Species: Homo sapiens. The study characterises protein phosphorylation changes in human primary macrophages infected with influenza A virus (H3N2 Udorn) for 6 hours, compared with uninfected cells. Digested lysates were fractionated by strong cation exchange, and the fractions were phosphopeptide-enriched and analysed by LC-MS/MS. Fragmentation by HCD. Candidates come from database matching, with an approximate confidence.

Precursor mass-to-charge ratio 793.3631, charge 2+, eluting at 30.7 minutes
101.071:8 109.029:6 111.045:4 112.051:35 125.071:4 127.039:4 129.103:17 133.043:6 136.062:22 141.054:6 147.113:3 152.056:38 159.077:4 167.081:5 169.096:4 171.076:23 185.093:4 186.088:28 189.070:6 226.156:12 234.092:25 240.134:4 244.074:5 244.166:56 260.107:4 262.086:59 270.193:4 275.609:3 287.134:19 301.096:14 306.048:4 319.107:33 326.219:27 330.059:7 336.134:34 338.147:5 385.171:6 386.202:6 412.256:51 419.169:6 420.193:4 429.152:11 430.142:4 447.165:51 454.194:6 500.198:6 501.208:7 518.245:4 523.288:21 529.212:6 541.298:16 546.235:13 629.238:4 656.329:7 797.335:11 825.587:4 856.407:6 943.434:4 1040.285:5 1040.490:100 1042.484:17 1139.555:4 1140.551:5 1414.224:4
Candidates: {"C(cam)TGQVPSAEDEPAPK": "99%"}
Formula: C65H104N18O26S
Calculated mass: 1584.7090 Da
Precursor mass error: +1.7 ppm
Intensity explained: 68%
Protein: Death-inducer obliterator 1 (DIDO1, Q9BTC0)
Observed mass: 1584.712 Da
Labelled peaks:
101.071,immonium Q
129.103,y_1-H2O
133.043,a_1
147.113,y_1
159.077,TG internal
167.081,PS-H2O internal
169.096,PA internal
185.093,PS internal
186.088,GQ internal
226.156,y_2-H2O
234.092,a_2
244.074,b_2-H2O
244.166,y_2
262.086,b_2
287.134,TGQ internal
301.096,b_3-H2O
319.107,b_3
385.171,PSAE internal
386.202,TGQV internal
412.256,y_4
419.169,a_4
420.193,y_8-NH3(2+)
429.152,b_4-H2O
430.142,b_4-NH3
447.165,b_4
500.198,PSAED internal
523.288,y_5-H2O
529.212,b_5-NH3
541.298,y_5
546.235,b_5
629.238,PSAEDE internal
656.329,y_6
856.407,y_8
943.434,y_9
1040.490,y_10
1139.555,y_11
1140.551,y_11 13C